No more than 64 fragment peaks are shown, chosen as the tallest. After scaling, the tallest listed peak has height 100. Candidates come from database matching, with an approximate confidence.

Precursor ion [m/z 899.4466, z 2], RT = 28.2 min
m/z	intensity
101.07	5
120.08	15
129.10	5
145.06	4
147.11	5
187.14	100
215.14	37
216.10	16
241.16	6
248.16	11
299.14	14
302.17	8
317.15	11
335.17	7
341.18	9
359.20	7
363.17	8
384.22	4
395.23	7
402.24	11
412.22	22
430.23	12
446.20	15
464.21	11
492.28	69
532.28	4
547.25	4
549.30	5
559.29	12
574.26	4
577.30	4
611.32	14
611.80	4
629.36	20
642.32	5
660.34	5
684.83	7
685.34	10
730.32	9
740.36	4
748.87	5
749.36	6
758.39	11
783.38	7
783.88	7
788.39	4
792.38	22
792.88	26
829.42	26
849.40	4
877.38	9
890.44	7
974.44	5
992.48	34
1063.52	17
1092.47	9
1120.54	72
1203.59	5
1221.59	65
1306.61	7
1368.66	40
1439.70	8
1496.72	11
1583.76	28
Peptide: TISGAFTGAYAEHPFTK
Probability: 0.99
Modifications: none
Formula: C83H120N20O25
Monoisotopic mass: 1796.8733 Da
Cleavages seen: 14 of 16
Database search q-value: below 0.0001
Order taken from the database: T1-I2, E12-H13
Labelled peaks:
* 120.08 = immonium F
* 129.10 = y(1)-H2O
* 145.06 = SG internal
* 147.11 = y(1)
* 187.14 = a(2)
* 215.14 = b(2)
* 216.10 = SGA internal
* 248.16 = y(2)
* 302.17 = b(3)
* 341.18 = b(4)-H2O
* 359.20 = b(4)
* 363.17 = SGAF internal
* 395.23 = y(3)
* 402.24 = a(5)
* 412.22 = b(5)-H2O
* 430.23 = b(5)
* 492.28 = y(4)
* 549.30 = a(6)
* 559.29 = b(6)-H2O
* 577.30 = b(6)
* 660.34 = b(7)-H2O
* 684.83 = y(12)^2
* 685.34 = y(12)^2 isotope
* 748.87 = y(14)^2
* 749.36 = y(14)^2 isotope
* 758.39 = y(6)
* 783.38 = y(15)-H2O^2
* 783.88 = y(15)-H2O^2 isotope
* 788.39 = b(9)-H2O
* 792.38 = y(15)^2
* 792.88 = y(15)^2 isotope
* 829.42 = y(7)
* 890.44 = precursor-H2O^2
* 992.48 = y(8)
* 1063.52 = y(9)
* 1120.54 = y(10)
* 1203.59 = y(11)-H2O
* 1221.59 = y(11)
* 1306.61 = b(13)
* 1368.66 = y(12)
* 1439.70 = y(13)
* 1496.72 = y(14)
* 1583.76 = y(15)

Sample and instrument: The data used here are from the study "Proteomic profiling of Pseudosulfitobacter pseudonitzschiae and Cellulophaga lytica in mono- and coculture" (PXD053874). Organisms in this study: Cellulophaga lytica and Pseudosulfitobacter pseudonitzschiae. The proteins underwent trypsin digestion. Spectra were acquired by HCD fragmentation; the instrument was Orbitrap Exploris 480.